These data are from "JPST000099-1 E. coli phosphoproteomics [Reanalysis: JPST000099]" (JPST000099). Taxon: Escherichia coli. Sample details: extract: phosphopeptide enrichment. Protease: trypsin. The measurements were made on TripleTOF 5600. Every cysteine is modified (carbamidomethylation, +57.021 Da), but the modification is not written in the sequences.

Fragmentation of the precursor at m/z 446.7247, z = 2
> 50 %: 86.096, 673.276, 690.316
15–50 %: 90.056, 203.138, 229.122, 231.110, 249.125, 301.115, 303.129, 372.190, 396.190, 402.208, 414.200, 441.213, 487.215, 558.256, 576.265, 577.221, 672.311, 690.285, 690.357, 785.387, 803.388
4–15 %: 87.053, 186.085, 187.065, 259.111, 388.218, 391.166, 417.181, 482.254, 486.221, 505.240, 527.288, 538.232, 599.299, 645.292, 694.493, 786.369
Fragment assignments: 90.056 [y1 +A] | 203.138 [y2 +L] | 388.218 [y4 +AN] | 576.265 [b5] | 690.316 [b6 +N] | 803.388 [b7 +L] | 486.221 [y5-NH3] | 599.299 [y6-NH3] | 259.111 [b2-H2O] | 372.190 [b3-H2O] | 487.215 [b4-H2O] | 558.256 [b5-H2O] | 673.276 [b6-NH3] | 785.387 [b7-H2O] | 786.369 [b7-NH3] | 249.125 [a2] | 186.085 [internal AN] | 301.115 [internal DAN] | 414.200 [internal LDAN] | 86.096 [L/I immonium]
Ranking:
1) EFLDANLA (high, 95%)
Precursor mass error: +1.2 ppm
Intensity explained: 64%